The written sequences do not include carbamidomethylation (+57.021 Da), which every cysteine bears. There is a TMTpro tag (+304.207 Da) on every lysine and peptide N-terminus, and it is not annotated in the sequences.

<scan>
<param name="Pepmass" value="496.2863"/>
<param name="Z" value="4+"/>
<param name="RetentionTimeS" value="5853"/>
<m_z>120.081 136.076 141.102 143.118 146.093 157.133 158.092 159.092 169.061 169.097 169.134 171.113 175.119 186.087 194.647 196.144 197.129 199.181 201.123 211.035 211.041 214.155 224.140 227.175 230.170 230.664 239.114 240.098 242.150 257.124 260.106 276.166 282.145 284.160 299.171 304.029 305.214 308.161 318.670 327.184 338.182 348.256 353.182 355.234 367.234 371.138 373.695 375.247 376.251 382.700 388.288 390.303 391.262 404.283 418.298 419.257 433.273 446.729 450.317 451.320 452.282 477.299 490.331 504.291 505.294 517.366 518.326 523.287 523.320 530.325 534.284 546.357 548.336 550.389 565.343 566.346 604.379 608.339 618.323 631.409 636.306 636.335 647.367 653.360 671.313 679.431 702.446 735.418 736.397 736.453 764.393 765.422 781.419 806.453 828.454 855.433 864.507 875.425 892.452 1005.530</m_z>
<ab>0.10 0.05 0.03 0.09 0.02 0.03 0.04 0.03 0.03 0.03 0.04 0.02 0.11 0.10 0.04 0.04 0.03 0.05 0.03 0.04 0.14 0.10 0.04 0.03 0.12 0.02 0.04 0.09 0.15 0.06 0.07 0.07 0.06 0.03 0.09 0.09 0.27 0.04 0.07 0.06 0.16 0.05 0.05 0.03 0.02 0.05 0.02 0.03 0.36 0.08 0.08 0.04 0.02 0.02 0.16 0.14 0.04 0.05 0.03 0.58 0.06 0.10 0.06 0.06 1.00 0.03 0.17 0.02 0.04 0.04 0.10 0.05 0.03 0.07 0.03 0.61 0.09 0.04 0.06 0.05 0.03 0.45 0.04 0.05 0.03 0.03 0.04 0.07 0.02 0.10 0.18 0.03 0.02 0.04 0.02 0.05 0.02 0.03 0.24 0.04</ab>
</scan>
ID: AEMQQILQGLDK
Confidence: near certain, 99%
Other candidates: -
Mods: only the fixed ones | Elemental formula: C74[13C]14H150N18[15N]4O26S | Mass error: -0.1 ppm | Matched intensity: 57% | Bond coverage: 11 of 11 | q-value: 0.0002 | Species: Rattus norvegicus | Precursor neutral mass: 1981.116 Da | Residues the ladder does not order: none
Fragment assignments: 451.320 y1; 566.346 y2; 679.431 y3; 736.453 y4; 864.507 y5; 376.251 b1; 505.294 b2; 636.335 b3; 764.393 b4; 892.452 b5; 1005.530 b6; 548.336 y2-H2O; 618.323 b3-H2O; 875.425 b5-NH3; 348.256 a1; 477.299 a2; 608.339 a3; 736.397 a4; 143.118 GL-CO internal; 158.092 QG-CO internal; 171.113 GL internal; 186.087 QG internal; 199.181 IL-CO internal; 214.155 QI-CO internal; 227.175 IL internal; 242.150 QI internal; 257.124 QQ internal; 260.106 MQ internal; 299.171 LQG internal; 355.234 QIL internal; 305.214 cleaved tag

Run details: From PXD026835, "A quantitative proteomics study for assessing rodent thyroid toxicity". The biological source of the sample is Rattus norvegicus. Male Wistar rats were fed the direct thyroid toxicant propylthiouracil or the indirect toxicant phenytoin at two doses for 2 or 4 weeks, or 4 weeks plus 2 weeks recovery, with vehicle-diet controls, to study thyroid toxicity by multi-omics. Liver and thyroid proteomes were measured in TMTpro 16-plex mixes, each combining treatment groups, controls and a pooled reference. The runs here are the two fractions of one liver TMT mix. Recorded for this sample: strain: Wistar (RjHan:WI), male; material: liver; fraction: 1. Digestion protease: trypsin. For these measurements the instrument was Q Exactive HF and fragmentation was done by HCD.